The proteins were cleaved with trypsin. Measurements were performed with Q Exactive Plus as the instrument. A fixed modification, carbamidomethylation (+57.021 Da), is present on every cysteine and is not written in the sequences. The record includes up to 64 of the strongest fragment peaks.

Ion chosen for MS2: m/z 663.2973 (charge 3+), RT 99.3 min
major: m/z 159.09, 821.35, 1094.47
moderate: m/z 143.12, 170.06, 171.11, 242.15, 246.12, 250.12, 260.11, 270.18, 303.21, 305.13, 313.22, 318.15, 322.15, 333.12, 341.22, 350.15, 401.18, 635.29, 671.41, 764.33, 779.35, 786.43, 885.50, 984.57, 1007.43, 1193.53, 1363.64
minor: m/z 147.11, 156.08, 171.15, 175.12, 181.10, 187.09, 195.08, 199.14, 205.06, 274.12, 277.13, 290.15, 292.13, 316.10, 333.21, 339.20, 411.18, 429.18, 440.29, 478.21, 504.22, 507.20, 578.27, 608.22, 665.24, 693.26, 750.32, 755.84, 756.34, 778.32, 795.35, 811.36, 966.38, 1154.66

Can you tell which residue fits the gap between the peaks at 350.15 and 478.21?
Difference 128.06, in line with glutamine (Q) (residue mass 128.06).

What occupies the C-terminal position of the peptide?
Lysine, written K.

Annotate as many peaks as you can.
147.11: y_1 +K; 303.21: y_2 +R; 578.27: y_4 +CD; 635.29: y_5 +G; 318.15: y_5 2+; 764.33: y_6 +E; 821.35: y_7 +G; 411.18: y_7 2+; 1007.43: y_8 +W; 504.22: y_8 2+; 1094.47: y_9 +S; 1193.53: y_10 +V; 1363.64: y_12 +GI; 755.84: y_13 2+ +M(+15.99); 350.15: b_2 +WY; 478.21: b_3 +Q; 795.35: b_6 +M(+15.99)GI; 811.36: y_14-NH3 2+; 608.22: b_4-NH3; 665.24: b_5-NH3; 778.32: b_6-NH3; 322.15: a_2; 143.12: int. GI-CO; 171.11: int. GI; 205.06: int. M(+15.99)G; 246.12: int. SW-CO; 270.18: int. GIV; 274.12: int. SW; 292.13: int. YQ; 333.12: int. QM(+15.99)G; 159.09: Imm-W; 756.34: y_13 2+ isotope

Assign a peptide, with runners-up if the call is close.
WYQM(+15.99)GIVSWGEGCDRK - 99%

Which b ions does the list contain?
b2, b3 and b6.

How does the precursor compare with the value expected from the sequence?
Compared with the calculated m/z (663.2978), the error amounts to -0.8 ppm.

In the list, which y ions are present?
y1, y2, y4, y5, y6, y7, y8, y9, y10, y12 and y13.

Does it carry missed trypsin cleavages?
No cut occurred after R15, so the count is 1.